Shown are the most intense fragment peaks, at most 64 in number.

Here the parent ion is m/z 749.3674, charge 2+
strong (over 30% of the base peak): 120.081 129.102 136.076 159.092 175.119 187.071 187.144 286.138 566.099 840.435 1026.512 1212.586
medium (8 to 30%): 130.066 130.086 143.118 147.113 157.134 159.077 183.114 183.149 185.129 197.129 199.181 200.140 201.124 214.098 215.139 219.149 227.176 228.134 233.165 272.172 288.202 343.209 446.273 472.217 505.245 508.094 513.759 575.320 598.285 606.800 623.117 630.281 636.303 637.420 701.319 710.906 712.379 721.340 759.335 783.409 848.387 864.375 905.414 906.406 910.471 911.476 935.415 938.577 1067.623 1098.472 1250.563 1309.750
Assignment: DAVWWGAHESALR
Confidence: almost certain, 99%
Mods: none; Chemical formula: C68H96N20O19; Precursor mass error: +2.8 ppm; Backbone bonds with an ion: 10 of 12; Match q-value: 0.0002; Observed mass: 1496.720 Da; Stretches of unproven order: D1-A2, S10-A11
Peak annotations: 157.134: int. AL-CO, 159.077: a(2)+, 159.092: immonium W, 175.119: y(1)+, 185.129: int. AL, 187.071: b(2)+, 286.138: b(3)+, 288.202: y(2)+, 446.273: y(4)+, 472.217: b(4)+, 505.245: y(9)-NH3++, 513.759: y(9)++, 575.320: y(5)+, 598.285: y(10)-NH3++, 606.800: y(10)++, 712.379: y(6)+, 783.409: y(7)+, 840.435: y(8)+, 905.414: b(8)-H2O+, 1026.512: y(9)+, 1212.586: y(10)+

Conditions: Proteolysis: trypsin. Fragmentation by HCD; spectra measured on Q Exactive HF.